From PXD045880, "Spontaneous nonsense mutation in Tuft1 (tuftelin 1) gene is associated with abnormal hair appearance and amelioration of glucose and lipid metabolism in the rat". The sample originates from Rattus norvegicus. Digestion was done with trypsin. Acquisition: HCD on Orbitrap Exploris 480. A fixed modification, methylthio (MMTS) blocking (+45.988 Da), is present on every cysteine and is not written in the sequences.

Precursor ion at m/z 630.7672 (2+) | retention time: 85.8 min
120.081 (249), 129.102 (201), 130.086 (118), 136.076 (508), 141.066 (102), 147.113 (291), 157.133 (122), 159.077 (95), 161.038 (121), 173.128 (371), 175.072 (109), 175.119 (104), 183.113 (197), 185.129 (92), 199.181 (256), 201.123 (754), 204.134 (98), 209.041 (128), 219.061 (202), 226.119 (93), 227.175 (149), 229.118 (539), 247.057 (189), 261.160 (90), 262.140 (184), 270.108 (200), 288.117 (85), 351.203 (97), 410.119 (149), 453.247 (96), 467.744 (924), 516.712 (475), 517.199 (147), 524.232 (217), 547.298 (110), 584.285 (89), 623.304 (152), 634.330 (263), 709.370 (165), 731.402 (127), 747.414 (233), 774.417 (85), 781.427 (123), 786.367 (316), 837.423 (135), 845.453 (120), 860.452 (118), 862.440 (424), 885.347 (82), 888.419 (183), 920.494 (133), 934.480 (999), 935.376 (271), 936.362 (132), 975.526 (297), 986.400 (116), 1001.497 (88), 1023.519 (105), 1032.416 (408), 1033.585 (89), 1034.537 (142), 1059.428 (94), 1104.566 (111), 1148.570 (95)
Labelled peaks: y1 147.113, y2 262.140, y4 524.232, y5 623.304, y6 786.367, y8 1032.416, y8++ 516.712, b2 229.118, y1-H2O 129.102, y1-NH3 130.086, a2 201.123, int. PCY 410.119, imm. F 120.081, imm. Y 136.076
Shortlist:
1) EVPCYVFDDK	very high, 99%
Calculated monoisotopic mass: 1259.5202 Da
Error: -0.3 ppm
Share of listed intensity explained: 34%
Bond coverage: 6 of 9
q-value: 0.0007
Source protein: Cation-independent mannose-6-phosphate receptor (Igf2r, G3V824)
Observed mass: 1259.520 Da